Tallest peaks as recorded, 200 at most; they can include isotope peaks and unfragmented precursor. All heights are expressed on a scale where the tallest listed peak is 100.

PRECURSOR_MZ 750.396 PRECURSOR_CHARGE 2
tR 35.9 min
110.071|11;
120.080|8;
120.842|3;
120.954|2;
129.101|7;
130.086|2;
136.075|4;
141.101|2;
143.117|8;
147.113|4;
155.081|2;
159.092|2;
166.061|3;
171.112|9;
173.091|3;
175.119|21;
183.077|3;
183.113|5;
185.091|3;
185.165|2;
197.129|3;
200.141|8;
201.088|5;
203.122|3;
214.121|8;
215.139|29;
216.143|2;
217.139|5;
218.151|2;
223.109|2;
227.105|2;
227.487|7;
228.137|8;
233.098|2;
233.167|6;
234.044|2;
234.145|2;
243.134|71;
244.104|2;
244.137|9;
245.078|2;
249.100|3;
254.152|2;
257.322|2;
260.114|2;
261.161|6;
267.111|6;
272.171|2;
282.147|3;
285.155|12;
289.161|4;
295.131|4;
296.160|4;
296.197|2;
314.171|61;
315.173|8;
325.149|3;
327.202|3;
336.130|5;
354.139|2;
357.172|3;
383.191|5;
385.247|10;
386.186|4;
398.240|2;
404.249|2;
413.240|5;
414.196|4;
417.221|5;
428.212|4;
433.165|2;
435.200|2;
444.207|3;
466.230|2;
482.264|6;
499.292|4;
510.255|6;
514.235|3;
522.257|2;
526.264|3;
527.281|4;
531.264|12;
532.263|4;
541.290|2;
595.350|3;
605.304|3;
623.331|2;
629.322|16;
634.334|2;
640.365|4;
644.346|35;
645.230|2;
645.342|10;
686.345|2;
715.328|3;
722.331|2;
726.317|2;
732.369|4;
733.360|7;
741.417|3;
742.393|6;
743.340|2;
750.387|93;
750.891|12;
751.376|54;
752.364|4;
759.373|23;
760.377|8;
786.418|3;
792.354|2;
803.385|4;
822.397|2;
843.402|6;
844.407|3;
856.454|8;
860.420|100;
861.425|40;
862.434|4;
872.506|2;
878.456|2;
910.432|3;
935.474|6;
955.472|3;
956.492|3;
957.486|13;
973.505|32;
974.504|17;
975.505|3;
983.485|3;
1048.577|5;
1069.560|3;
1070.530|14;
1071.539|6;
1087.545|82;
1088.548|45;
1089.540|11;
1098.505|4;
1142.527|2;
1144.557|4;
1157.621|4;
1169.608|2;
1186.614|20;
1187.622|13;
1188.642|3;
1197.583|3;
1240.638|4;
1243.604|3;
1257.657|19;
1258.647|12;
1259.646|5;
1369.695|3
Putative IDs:
1. LEAVNITDLNQNR (99%)
Chemical formula: C62H106N20O23
Calculated mass: 1498.7740 Da
Intensity explained: 60%
Backbone bonds with an ion: 11 of 12
Protein match: Interleukin-1 receptor antagonist protein (IL1RN, O77482)
Residues: 103-115
Protein's organism: Bos taurus
Precursor neutral mass: 1498.777 Da
Peak assignments:
mz,ion
175.119,y1
289.161,y2
417.221,y3
531.264,y4
644.346,y5
759.373,y6
860.420,y7
973.505,y8
1087.545,y9
1186.614,y10
1257.657,y11
629.322,y11²⁺
243.134,b2
314.171,b3
413.240,b4
527.281,b5
640.365,b6
741.417,b7
514.235,y4-NH3
843.402,y7-NH3
1070.530,y9-NH3
1240.638,y11-NH3
296.160,b3-H2O
510.255,b5-NH3
215.139,a2
385.247,a4
143.117,int(AV-CO)
171.112,int(AV)
173.091,int(EA-CO)
183.077,int(EA-H2O)
201.088,int(EA)
214.121,int(VN)
285.155,int(AVN)
327.202,int(VNI)
398.240,int(AVNI)
414.196,int(EAVN)
444.207,int(NITD)
216.143,a2 M+1
244.137,b2 M+1
315.173,b3 M+1
532.263,y4 M+1
760.377,y6 M+1
844.407,y7-NH3 M+1
861.425,y7 M+1
862.434,y7 M+2
974.504,y8 M+1
975.505,y8 M+2
1071.539,y9-NH3 M+1
1088.548,y9 M+1
1187.622,y10 M+1

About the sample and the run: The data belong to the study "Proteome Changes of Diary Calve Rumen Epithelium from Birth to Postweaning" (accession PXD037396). The sample is from Bos taurus. The sample: strain: Holstein; material: rumen epithelium. Proteolytic enzyme: trypsin. The measurements used Q Exactive HF as the mass spectrometer and HCD for fragmentation.